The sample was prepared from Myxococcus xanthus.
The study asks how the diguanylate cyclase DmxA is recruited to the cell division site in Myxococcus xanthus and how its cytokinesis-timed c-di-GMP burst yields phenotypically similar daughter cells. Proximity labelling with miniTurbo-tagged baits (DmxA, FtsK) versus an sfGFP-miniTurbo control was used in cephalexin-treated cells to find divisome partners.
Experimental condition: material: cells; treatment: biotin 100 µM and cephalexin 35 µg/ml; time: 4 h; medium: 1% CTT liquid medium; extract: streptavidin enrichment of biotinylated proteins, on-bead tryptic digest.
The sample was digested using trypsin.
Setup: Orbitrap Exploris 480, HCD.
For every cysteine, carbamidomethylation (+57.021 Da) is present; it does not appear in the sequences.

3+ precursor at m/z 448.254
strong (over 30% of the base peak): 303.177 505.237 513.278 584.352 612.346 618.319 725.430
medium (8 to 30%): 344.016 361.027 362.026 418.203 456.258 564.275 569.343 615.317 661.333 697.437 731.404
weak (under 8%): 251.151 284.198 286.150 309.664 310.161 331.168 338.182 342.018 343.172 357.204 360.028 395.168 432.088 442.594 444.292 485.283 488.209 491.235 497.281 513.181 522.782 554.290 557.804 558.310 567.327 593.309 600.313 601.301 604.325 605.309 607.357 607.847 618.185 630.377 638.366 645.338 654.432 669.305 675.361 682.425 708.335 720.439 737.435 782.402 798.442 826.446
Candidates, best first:
1. RGEIGVILSDQR [high]
Share of listed intensity explained: 70% | Cleavages seen: 8 of 11 | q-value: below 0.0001
Assignments: y2 = 303.177, y3 = 418.203, y4 = 505.237, y5 = 618.319, y5²⁺ = 309.664, y6 = 731.404, b3 = 343.172, b4 = 456.258, b5 = 513.278, b6 = 612.346, b7 = 725.430, y2-NH3 = 286.150, y4-NH3 = 488.209, y5-H2O = 600.313, y6-H2O²⁺ = 357.204, a5 = 485.283, a6 = 584.352, a7 = 697.437